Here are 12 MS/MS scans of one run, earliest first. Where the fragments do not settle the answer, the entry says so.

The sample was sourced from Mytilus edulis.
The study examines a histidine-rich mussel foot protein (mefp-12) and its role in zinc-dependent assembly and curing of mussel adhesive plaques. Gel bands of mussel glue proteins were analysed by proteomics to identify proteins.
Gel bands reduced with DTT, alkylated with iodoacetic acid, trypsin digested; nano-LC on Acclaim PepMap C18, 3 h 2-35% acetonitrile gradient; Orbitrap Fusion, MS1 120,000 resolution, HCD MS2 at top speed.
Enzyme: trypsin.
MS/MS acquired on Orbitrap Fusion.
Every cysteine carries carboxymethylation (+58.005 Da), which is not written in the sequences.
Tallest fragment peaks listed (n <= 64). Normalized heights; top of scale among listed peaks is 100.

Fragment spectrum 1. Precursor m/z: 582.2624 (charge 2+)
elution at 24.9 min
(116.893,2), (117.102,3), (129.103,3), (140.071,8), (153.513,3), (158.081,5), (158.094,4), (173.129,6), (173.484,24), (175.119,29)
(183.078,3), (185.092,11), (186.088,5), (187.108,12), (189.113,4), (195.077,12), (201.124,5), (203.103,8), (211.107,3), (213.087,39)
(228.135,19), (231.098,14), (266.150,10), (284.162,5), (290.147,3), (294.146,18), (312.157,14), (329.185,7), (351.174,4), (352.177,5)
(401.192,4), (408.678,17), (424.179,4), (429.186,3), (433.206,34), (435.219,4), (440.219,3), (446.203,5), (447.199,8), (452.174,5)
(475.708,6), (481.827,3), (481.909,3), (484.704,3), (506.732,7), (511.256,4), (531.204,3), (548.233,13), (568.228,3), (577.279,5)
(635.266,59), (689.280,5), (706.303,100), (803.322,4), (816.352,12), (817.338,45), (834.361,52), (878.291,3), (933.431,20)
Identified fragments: 158.094 (y1-17), 173.129 (internal-TV-28), 175.119 (y1), 201.124 (internal-TV), 203.103 (a2), 213.087 (b2-18), 228.135 (internal-VQ), 231.098 (b2), 290.147 (y2), 312.157 (b3-18), 329.185 (internal-TVQ), 408.678 (y7-18^2+), 433.206 (y3), 440.219 (b4-18), 511.256 (b5-18), 531.204 (y4-17), 548.233 (y4), 635.266 (y5), 689.280 (y6-17), 706.303 (y6), 816.352 (y7-18), 817.338 (y7-17), 834.361 (y7), 933.431 (y8)
Best match: ETVQASDE(me)DR
Posterior probability: 0.85
Other candidates: something unlisted (prob. 0.15)
Neutral mass: 1162.510 Da

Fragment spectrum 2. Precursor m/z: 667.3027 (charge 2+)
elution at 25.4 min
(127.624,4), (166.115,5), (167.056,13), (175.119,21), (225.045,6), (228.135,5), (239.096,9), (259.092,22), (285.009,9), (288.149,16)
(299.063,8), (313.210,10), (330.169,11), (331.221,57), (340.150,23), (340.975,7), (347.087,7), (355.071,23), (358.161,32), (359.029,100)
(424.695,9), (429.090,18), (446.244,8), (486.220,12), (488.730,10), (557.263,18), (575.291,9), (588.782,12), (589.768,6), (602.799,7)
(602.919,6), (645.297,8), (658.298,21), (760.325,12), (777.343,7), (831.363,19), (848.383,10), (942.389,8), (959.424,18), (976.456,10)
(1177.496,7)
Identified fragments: 175.119 (y1), 228.135 (internal-VQ), 259.092 (b2), 313.210 (y2-18), 330.169 (a3), 331.221 (y2), 340.150 (b3-18), 358.161 (b3), 424.695 (y7^2+), 446.244 (y3), 486.220 (b4), 488.730 (y8^2+), 557.263 (b5), 575.291 (y4), 588.782 (y10^2+), 658.298 (precursor-18^2+), 760.325 (y6-17), 777.343 (y6), 831.363 (y7-17), 848.383 (y7), 959.424 (y8-17), 976.456 (y8)
Best match: (fo)-ETVQASDEDRR
Posterior probability: 0.85
Other candidates: something unlisted (prob. 0.15)
Neutral mass: 1332.591 Da

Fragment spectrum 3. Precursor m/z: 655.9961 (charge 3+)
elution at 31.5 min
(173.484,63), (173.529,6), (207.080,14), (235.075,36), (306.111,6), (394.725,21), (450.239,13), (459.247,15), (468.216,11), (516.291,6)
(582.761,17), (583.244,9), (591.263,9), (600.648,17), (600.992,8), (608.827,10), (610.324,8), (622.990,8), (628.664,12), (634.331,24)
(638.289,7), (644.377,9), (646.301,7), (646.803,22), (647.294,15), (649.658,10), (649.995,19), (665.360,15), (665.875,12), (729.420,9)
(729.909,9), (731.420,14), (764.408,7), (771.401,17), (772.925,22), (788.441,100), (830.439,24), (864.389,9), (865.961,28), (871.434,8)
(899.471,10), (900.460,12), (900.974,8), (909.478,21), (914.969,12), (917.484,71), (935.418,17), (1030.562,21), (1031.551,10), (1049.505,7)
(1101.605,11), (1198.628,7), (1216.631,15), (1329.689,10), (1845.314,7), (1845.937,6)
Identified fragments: 207.080 (a2), 235.075 (b2), 306.111 (b3), 394.725 (y7^2+), 450.239 (y8-18^2+), 459.247 (y8^2+), 468.216 (b9^2+), 608.827 (y11^2+), 634.331 (precursor-64^3+), 644.377 (y5), 649.658 (precursor-18^3+), 649.995 (precursor-17^3+), 665.360 (y12^2+), 729.420 (y13^2+), 731.420 (y6), 764.408 (y14-17^2+), 772.925 (y14^2+), 788.441 (y7), 830.439 (y15^2+), 864.389 (b8), 865.961 (y16^2+), 899.471 (y8-18), 900.460 (y8-17), 900.974 (y17-17^2+), 909.478 (y17^2+), 917.484 (y8), 935.418 (b9), 1030.562 (y9), 1101.605 (y10), 1198.628 (y11-18), 1216.631 (y11)
Best match: M(ox)SADSKIDALEGSNNRLK at M+1
Posterior probability: 0.99
Neutral mass: 1964.966 Da (M+1 peak)

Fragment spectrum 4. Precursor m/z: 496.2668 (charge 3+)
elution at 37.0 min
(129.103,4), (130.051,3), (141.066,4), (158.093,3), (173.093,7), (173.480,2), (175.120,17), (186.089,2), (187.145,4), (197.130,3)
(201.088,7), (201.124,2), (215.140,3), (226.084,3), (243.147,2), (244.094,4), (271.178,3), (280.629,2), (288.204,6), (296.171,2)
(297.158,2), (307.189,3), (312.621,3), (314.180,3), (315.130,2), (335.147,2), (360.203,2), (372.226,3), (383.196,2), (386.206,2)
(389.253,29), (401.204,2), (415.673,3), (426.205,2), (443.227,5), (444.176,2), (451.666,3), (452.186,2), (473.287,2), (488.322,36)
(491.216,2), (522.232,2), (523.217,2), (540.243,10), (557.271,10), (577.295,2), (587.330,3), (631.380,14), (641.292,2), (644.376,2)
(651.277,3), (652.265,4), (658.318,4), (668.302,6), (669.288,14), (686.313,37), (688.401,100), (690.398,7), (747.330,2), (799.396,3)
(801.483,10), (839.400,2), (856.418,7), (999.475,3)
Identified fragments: 158.093 (internal-NA-28), 173.093 (internal-AE-28), 186.089 (internal-NA), 201.088 (internal-AE), 201.124 (internal-VT), 226.084 (internal-EN-18), 243.147 (b2), 244.094 (internal-EN), 271.178 (y2-17), 288.204 (y2), 296.171 (b3-18), 297.158 (b3-17), 307.189 (y5-18^2+), 314.180 (b3), 315.130 (internal-NAE), 335.147 (b6-17^2+), 372.226 (y3-17), 389.253 (y3), 401.204 (internal-GE(me)VT), 443.227 (b4), 444.176 (internal-AENE), 488.322 (y4), 540.243 (b5-17), 557.271 (b5), 631.380 (y5), 658.318 (a6), 668.302 (b6-18), 669.288 (b6-17), 686.313 (b6), 688.401 (y6), 799.396 (b7), 801.483 (y7), 839.400 (b8-17), 856.418 (b8), 999.475 (b9)
Best match: KNAENELGE(me)VTVR(me)
Posterior probability: 0.90
Neutral mass: 1485.779 Da

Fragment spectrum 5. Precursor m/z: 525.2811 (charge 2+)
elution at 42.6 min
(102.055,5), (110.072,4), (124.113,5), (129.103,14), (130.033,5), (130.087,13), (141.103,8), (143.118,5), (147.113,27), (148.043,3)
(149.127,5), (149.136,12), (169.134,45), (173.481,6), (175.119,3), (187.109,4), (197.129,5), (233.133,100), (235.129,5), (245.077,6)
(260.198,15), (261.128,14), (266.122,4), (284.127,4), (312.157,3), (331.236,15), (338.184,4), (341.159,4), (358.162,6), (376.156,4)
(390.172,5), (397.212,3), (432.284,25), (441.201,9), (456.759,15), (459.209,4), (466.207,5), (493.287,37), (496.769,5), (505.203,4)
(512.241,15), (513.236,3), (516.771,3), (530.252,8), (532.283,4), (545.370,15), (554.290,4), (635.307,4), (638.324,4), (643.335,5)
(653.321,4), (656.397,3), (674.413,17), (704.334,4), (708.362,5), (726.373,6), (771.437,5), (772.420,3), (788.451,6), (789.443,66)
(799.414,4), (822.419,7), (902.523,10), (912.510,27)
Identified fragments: 102.055 (imm. E), 129.103 (y1-18), 130.087 (y1-17), 147.113 (y1), 197.129 (b2-64), 233.133 (a2), 245.077 (internal-N(deam)E), 260.198 (y2), 261.128 (b2), 312.157 (b3-64), 331.236 (y3), 358.162 (internal-IN(deam)E), 376.156 (b3), 432.284 (y4), 441.201 (b4-64), 459.209 (internal-N(deam)ELT), 493.287 (precursor-64^2+), 505.203 (b4), 516.771 (precursor-17^2+), 545.370 (y5), 554.290 (b5-64), 656.397 (y6-18), 674.413 (y6), 726.373 (b7-64), 771.437 (y7-18), 772.420 (y7-17), 789.443 (y7), 902.523 (y8)
Best match: M(ox)IN(deam)ELTALK
Posterior probability: 0.99
Neutral mass: 1048.548 Da

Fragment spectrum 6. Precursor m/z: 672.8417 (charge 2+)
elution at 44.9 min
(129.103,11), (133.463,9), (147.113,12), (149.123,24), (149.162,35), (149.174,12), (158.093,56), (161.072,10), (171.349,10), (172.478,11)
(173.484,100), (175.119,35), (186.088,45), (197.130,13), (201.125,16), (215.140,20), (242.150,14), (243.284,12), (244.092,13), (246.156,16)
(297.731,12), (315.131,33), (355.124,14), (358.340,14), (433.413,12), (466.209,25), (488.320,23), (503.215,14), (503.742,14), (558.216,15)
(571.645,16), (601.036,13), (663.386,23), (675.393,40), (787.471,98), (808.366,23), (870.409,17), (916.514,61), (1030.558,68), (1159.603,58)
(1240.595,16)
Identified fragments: nothing assigned
Best match: no peptide assigned
Neutral mass: 1343.669 Da

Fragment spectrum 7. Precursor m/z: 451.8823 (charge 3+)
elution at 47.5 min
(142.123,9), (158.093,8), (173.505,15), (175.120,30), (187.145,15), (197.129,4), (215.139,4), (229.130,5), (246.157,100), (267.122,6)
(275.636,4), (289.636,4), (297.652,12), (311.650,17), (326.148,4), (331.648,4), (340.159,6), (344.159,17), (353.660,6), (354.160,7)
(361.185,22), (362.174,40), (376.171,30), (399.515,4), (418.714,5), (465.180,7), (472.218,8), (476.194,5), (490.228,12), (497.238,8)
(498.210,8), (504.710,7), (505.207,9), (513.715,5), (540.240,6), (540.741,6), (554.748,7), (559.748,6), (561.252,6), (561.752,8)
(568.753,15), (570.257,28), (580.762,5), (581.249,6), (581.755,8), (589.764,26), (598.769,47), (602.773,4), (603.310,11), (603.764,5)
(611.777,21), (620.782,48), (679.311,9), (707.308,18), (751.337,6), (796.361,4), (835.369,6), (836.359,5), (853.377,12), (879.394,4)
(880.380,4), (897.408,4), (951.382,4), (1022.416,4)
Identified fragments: 158.093 (y1-17), 175.120 (y1), 187.145 (a2), 197.129 (b2-18), 215.139 (b2), 229.130 (y2-17), 246.157 (y2), 344.159 (y3-17), 361.185 (y3), 472.218 (y4-18), 490.228 (y4), 504.710 (y8-18^2+), 505.207 (y8-17^2+), 513.715 (y8^2+), 561.252 (y9-18^2+), 570.257 (y9^2+), 603.310 (y5), 611.777 (y10-18^2+), 620.782 (y10^2+), 751.337 (b6)
Best match: ITIQQELEDAR with a calcium ion in place of two protons (+37.947 Da) (unlocalised)
Posterior probability: 0.90
Neutral mass: 1352.625 Da

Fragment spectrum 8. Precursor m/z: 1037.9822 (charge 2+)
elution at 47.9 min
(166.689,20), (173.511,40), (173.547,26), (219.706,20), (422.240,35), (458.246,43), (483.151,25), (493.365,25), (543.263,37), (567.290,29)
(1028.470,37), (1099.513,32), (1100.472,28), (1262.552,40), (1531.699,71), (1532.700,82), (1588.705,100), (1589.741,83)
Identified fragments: 422.240 (b5-64), 543.263 (b6), 567.290 (y5), 1028.470 (y10), 1099.513 (y11), 1262.552 (y12), 1531.699 (y15), 1532.700 (y15 M+1), 1588.705 (y16)
Best match: GPM(ox)LAGPATYASTASDSAFSR at M+1
Posterior probability: 0.90
Neutral mass: 2073.950 Da (M+1 peak)

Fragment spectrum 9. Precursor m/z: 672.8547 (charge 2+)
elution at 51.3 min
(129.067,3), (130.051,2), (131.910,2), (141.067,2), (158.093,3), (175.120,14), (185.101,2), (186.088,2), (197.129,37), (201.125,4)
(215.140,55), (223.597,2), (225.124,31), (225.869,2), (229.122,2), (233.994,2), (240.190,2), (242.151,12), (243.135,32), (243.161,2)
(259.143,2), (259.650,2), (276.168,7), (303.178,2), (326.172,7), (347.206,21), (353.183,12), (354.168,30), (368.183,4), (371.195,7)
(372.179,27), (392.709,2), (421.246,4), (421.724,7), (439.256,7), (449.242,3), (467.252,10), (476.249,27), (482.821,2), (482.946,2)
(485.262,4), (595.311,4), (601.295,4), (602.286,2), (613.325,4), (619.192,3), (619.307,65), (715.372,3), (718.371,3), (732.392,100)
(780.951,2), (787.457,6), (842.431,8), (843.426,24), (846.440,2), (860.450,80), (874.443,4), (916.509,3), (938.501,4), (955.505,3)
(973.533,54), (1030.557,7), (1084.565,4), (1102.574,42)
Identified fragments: 158.093 (y1-17), 175.120 (y1), 215.140 (a2), 225.124 (b2-18), 242.151 (internal-LQ), 243.135 (b2), 259.143 (y2-17), 276.168 (y2), 347.206 (y3), 353.183 (internal-ELQ-18), 354.168 (b3-18), 371.195 (internal-ELQ), 372.179 (b3), 421.724 (y7-18^2+), 467.252 (b4-18), 476.249 (y4), 485.262 (b4), 595.311 (b5-18), 601.295 (y5-18), 602.286 (y5-17), 613.325 (b5), 619.307 (y5), 732.392 (y6), 843.426 (y7-17), 860.450 (y7), 973.533 (y8), 1084.565 (y9-18), 1102.574 (y9)
Best match: ELELQLE(me)EATR
Posterior probability: 0.90
Neutral mass: 1343.695 Da

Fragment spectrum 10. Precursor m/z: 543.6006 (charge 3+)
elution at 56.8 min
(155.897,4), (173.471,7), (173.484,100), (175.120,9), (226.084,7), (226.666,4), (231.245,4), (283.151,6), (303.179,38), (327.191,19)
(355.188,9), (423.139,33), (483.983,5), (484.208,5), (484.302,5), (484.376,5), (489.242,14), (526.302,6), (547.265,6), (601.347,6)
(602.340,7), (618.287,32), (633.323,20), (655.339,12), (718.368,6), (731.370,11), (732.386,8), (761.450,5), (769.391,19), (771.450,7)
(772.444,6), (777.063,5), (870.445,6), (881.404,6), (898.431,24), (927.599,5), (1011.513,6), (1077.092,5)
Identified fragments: 175.120 (y1), 303.179 (y2), 489.242 (y4), 526.302 (b4), 618.287 (y5), 655.339 (b5), 731.370 (y6), 769.391 (b6), 881.404 (b7-17), 898.431 (b7), 1011.513 (b8)
Best match: (fo)-IRDLENELEADQR
Posterior probability: 0.70
Other candidates: something unlisted (prob. 0.30)
Neutral mass: 1627.780 Da

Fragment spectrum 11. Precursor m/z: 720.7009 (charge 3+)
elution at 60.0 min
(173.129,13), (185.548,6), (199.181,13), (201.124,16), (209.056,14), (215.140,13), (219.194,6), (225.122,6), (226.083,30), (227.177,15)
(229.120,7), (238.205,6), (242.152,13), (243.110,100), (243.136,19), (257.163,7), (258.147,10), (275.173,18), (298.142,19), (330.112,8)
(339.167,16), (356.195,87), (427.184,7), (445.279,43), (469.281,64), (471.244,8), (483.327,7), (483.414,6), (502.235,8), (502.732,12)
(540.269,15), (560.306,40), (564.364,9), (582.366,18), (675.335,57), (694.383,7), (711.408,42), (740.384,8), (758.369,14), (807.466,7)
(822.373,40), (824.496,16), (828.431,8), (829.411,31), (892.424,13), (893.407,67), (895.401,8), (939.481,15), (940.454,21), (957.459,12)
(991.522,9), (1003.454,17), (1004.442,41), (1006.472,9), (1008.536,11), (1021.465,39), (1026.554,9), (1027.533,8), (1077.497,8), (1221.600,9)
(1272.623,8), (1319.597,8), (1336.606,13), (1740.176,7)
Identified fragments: 173.129 (internal-SL-28), 199.181 (internal-LI-28), 201.124 (internal-SL), 215.140 (internal-IE-28), 226.083 (b2-17), 227.177 (internal-LI), 229.120 (internal-ID), 242.152 (internal-QL), 243.110 (b2), 243.136 (internal-IE), 257.163 (y2-18), 258.147 (y2-17), 275.173 (y2), 339.167 (b3-17), 356.195 (b3), 445.279 (y4), 469.281 (b4), 471.244 (internal-IEID), 502.235 (y9-18^2+), 502.732 (y9-17^2+), 560.306 (y5), 582.366 (b5), 675.335 (y6), 694.383 (b6-17), 711.408 (b6), 758.369 (y7-64), 807.466 (b7-17), 822.373 (y7), 824.496 (b7), 829.411 (y8-64), 893.407 (y8), 1003.454 (y9-18), 1004.442 (y9-17), 1008.536 (b9-18), 1021.465 (y9), 1026.554 (b9), 1221.600 (y11), 1272.623 (y12-64), 1319.597 (y12-17), 1336.606 (y12)
Best match: NQLIIEIDSLQAM(ox)N(deam)DGLQK
Posterior probability: 0.99
Neutral mass: 2159.081 Da

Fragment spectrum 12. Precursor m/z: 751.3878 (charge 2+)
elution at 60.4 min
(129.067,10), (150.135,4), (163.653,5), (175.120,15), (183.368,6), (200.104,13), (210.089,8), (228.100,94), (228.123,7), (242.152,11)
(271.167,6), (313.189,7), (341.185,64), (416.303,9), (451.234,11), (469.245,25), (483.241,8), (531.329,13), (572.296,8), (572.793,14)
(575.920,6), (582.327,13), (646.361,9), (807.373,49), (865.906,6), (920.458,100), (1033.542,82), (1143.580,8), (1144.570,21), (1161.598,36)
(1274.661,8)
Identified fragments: 175.120 (y1), 200.104 (a2), 210.089 (b2-18), 228.100 (b2), 242.152 (internal-QL), 313.189 (a3), 341.185 (b3), 416.303 (y3), 451.234 (b4-18), 469.245 (b4), 531.329 (y4), 572.296 (y9-18^2+), 572.793 (y9-17^2+), 582.327 (b5), 646.361 (y5), 807.373 (y6), 920.458 (y7), 1033.542 (y8), 1144.570 (y9-17), 1161.598 (y9)
Best match: (fo)-AQLQILCDDLKR
Posterior probability: 0.90
Neutral mass: 1500.761 Da